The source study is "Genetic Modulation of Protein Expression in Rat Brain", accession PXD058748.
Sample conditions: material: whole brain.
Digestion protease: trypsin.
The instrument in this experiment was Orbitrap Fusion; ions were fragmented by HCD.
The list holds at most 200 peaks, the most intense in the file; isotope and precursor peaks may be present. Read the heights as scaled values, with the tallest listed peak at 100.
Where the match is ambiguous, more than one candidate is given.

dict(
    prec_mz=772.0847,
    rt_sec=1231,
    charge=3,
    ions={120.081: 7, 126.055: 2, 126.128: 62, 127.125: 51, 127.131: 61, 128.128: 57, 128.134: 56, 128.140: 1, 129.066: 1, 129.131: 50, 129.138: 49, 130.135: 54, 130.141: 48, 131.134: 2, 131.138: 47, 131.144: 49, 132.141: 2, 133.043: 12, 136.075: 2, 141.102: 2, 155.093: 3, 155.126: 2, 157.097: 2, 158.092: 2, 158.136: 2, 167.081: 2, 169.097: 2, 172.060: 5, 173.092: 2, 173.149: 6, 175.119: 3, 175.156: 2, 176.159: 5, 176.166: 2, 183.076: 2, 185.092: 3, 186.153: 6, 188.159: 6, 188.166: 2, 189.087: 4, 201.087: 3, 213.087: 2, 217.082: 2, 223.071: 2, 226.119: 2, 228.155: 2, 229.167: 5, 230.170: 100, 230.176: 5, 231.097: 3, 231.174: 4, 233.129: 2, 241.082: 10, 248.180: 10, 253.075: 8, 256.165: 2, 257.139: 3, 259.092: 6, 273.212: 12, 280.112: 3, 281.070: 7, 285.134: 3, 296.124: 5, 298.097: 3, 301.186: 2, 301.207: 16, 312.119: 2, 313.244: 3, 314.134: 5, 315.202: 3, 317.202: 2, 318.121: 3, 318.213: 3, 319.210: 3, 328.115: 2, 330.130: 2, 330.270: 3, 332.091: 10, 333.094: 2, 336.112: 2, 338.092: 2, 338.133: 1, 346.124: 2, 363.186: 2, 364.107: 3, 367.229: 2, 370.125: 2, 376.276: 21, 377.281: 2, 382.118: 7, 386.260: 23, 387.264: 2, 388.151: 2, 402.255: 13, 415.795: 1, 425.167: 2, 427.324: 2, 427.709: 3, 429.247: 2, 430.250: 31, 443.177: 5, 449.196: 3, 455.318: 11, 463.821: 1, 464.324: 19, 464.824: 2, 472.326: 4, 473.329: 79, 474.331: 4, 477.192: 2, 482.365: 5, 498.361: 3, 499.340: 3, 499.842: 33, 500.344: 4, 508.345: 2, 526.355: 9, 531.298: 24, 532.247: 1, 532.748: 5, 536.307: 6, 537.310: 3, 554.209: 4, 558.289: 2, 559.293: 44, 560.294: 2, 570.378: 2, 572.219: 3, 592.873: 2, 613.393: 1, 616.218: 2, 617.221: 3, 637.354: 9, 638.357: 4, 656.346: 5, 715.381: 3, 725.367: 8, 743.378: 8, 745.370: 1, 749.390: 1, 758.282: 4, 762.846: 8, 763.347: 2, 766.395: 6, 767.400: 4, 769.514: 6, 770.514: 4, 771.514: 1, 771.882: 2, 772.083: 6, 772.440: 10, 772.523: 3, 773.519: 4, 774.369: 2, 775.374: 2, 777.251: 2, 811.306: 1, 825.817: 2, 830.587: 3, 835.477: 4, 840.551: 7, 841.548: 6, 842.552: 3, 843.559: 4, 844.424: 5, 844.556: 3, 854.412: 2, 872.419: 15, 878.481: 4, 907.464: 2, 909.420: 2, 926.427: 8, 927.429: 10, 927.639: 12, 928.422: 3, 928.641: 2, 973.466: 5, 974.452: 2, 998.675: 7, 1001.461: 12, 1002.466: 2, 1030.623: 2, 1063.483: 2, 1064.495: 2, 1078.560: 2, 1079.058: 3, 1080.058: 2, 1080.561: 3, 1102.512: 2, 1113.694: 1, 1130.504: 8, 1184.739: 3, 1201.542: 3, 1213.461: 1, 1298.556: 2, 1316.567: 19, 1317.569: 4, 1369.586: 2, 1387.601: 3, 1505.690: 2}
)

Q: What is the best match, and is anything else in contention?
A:
* (tmt)-AEEPSEEEADAPK(tmt)PK(tmt) (confidence 99%)

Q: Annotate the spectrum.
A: whole tag = 230.170 | y2 = 473.329 | tag reporter = 126.128 | tag reporter = 127.131 | tag reporter = 128.128 | tag reporter = 128.134 | tag reporter = 130.135 | tag reporter = 127.125 | tag reporter = 129.131 | tag reporter = 131.144 | tag reporter = 129.138 | tag reporter = 130.141 | tag reporter = 131.138 | b3 = 559.293 | y5^2 = 499.842 | b2 = 430.250 | a3 = 531.298 | y1 = 376.276 | y4^2 = 464.324 | b10 = 1316.567 | b1 = 301.207 | b6 = 872.419 | a2 = 402.255 | b7 = 1001.461 | a1 = 273.212 | y4 = 927.639 | y2-H2O = 455.318 | internal EE-H2O = 241.082 | internal APK(tmt) = 526.355 | b5 = 743.378 | b5-H2O = 725.367 | b8 = 1130.504 | y5 = 998.675 | internal EE = 259.092 | parent^3 = 772.083 | a6 = 844.424 | internal EEPS = 443.177 | internal EPS = 314.134 | b4 = 656.346 | internal EPS-H2O = 296.124 | a7 = 973.466 | y12^2 = 878.481 | y2 iso1 = 474.331 | b10 iso1 = 1317.569 | y5^2 iso1 = 500.344 | internal SE-CO = 189.087 | whole tag iso1 = 231.174 | a5 = 715.381 | internal PSEEE = 572.219 | y3 = 830.587 | b11 = 1387.601 | y7 = 1184.739 | internal EE-CO = 231.097 | b9 = 1201.542 | internal EA = 201.087 | internal PS = 185.092 | internal PS-H2O = 167.081 | b10-H2O = 1298.556 | internal SE = 217.082 | y7^2 = 592.873 | internal PS-CO = 157.097 | y1 iso1 = 377.281 | internal EEA = 330.130 | internal EA-H2O = 183.076 | internal EEA-H2O = 312.119 | b3 iso1 = 560.294 | b11-H2O = 1369.586 | y4^2 iso1 = 464.824 | y4 iso1 = 928.641 | internal AP-CO = 141.102 | tag reporter = 131.134 | internal SEE = 346.124 | tag reporter iso1 = 132.141 | internal AP = 169.097 | internal SEE-H2O = 328.115 | internal EA-CO = 173.092 | a8 = 1102.512 | b6-H2O = 854.412 | b7 iso1 = 1002.466 | y3^2 = 415.795 | y6 = 1113.694 | tag reporter = 128.140

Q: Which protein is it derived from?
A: Nucleolar RNA helicase 2 (Ddx21, Q3B8Q1), residues 115 to 129 (not unique: other genes encoding it, 1).